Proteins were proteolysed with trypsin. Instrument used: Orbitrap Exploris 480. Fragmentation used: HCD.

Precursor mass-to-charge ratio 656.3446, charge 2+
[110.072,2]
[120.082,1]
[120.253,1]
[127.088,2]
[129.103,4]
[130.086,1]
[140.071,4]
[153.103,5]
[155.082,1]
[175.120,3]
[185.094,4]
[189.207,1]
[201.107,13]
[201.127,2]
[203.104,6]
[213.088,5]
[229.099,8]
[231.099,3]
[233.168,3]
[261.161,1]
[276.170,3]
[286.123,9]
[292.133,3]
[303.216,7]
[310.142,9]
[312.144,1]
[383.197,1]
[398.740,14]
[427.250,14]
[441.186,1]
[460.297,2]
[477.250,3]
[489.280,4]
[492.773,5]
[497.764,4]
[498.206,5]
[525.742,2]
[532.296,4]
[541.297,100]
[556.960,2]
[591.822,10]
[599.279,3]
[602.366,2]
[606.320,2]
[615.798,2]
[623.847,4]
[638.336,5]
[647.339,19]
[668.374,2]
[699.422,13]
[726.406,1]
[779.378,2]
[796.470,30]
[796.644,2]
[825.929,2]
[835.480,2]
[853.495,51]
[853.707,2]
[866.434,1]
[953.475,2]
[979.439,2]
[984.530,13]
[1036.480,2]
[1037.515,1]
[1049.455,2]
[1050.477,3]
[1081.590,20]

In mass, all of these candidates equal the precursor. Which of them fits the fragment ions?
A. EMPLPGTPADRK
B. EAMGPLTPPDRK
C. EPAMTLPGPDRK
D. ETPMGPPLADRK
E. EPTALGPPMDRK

The peptide is ETPMGPPLADRK (D). Number of matched b and y ions: 3 for A, 3 for B, 2 for C, 14 for D and 4 for E.

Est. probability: 99%
Matched peaks:
- GP-CO internal, 127.088
- y1-H2O, 129.103
- y1-NH3, 130.086
- GP internal, 155.082
- a2, 203.104
- b2-H2O, 213.088
- b2, 231.099
- PMG internal, 286.123
- y2, 303.216
- b3-H2O, 310.142
- y7++, 398.740
- y8++, 427.250
- b4-H2O, 441.186
- y4, 489.280
- y9++, 492.773
- b5-H2O, 498.206
- y10-H2O++, 532.296
- y10++, 541.297
- y11++, 591.822
- y5, 602.366
- precursor-H2O++, 647.339
- y6, 699.422
- y7, 796.470
- y8-H2O, 835.480
- y8, 853.495
- y9, 984.530
- y10, 1081.590